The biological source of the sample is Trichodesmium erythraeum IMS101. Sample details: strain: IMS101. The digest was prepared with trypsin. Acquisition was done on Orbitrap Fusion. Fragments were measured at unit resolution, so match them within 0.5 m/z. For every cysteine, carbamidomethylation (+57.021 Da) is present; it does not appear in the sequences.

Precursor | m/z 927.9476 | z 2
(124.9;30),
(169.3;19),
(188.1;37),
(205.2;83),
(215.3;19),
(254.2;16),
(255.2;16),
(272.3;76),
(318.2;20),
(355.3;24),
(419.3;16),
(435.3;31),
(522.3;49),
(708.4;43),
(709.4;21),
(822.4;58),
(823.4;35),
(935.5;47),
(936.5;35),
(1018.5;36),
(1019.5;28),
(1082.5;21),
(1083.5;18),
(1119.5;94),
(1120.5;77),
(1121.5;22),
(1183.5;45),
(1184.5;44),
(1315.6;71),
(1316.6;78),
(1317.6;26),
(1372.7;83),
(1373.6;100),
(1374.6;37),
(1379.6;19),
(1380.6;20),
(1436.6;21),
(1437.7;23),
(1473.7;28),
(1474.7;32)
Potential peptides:
* GM[Oxidation]LTGPVTM[Oxidation]LNWSYPR	0.99
Elemental formula: C82H127N21O24S2
Theoretical neutral mass: 1853.8804 Da
Source protein: 5-methyltetrahydropteroyltriglutamate--homocysteine methyltransferase (metE, Q117R7)
Measured neutral mass: 1853.881 Da
Residues whose order the peaks leave open: G1-M2, P6-V7, P15-R16
Ion assignments: y2 at 272.3, y3 at 435.3, y4 at 522.3, y5 at 708.4, y6 at 822.4, y7 at 935.5, y8 at 1082.5, y9 at 1183.5, y11 at 1379.6, y12 at 1436.6, b2 at 205.2, b3 at 318.2, b4 at 419.3, y2-H2O at 254.2, b12-H2O at 1315.6, b12-NH3 at 1316.6, y5 13C at 709.4, y6 13C at 823.4, y7 13C at 936.5, y8 13C at 1083.5, b12-NH3 13C at 1317.6, y11 13C at 1380.6